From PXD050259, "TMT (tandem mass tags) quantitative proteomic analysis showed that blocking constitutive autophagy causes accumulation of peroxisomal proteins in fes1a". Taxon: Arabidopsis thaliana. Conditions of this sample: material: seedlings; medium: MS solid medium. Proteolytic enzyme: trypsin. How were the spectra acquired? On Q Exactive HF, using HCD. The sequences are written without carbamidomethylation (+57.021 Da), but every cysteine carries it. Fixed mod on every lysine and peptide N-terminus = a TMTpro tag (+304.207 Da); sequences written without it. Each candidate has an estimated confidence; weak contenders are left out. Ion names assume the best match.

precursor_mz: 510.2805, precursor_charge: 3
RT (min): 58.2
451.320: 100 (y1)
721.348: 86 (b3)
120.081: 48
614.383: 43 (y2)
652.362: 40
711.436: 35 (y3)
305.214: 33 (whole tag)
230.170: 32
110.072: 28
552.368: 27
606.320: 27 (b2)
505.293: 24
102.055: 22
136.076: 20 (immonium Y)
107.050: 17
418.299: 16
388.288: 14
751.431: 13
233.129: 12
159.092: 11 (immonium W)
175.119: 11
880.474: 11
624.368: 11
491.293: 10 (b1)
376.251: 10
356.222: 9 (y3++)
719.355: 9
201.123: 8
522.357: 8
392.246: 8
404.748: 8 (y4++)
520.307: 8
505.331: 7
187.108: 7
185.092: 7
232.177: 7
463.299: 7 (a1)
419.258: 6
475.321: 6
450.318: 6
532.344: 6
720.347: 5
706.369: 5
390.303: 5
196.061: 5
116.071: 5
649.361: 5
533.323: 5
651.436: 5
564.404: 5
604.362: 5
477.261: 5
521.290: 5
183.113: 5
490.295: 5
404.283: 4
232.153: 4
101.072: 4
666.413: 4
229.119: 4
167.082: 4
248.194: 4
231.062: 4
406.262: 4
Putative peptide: WDDPPYK (very high, 99%)
Modifications: only the fixed ones
Molecular formula: C60[13C]14H107N11[15N]4O19
Error: -1.4 ppm
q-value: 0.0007